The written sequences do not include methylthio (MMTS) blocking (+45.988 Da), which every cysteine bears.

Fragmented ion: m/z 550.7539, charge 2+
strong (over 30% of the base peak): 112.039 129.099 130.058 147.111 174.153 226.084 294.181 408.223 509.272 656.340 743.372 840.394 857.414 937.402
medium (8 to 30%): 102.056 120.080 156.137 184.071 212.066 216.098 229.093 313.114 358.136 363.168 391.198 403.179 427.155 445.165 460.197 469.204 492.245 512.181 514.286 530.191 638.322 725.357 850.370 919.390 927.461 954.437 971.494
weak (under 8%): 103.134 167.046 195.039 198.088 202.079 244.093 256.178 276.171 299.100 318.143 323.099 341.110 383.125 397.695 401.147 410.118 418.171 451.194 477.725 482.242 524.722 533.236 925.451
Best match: [+42.0106]-SNNSFTNFK
Posterior probability: 0.99
Also possible: none in contention
Modified residues: acetylation on the N-terminus
Formula: C48H69N13O17
Calculated mass: 1099.4934 Da
Mass error: -0.2 ppm
Share of listed intensity explained: 55%
Bonds covered: 7 of 8
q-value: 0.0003
Protein's organism: Saccharomyces cerevisiae
Neutral mass: 1099.493 Da
Order taken from the database: S1-N2
Peak identities: 102.056 is a(1) | 120.080 is imm(F) | 147.111 is y(1) | 216.098 is a(2) | 226.084 is b(2)-H2O | 229.093 is int NN | 244.093 is b(2) | 276.171 is y(2)-H2O | 294.181 is y(2) | 341.110 is b(3)-NH3 | 358.136 is b(3) | 363.168 is int FTN | 391.198 is y(3)-NH3 | 408.223 is y(3) | 427.155 is b(4)-H2O | 445.165 is b(4) | 492.245 is y(4)-NH3 | 509.272 is y(4) | 656.340 is y(5) | 725.357 is y(6)-H2O | 743.372 is y(6) | 840.394 is y(7)-NH3 | 857.414 is y(7) | 954.437 is y(8)-NH3

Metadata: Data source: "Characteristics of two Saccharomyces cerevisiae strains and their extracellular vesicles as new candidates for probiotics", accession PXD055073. The sample comes from Saccharomyces cerevisiae. Sample conditions: material: extracellular vesicles. The digesting enzyme was trypsin. The instrument in this experiment was Q Exactive.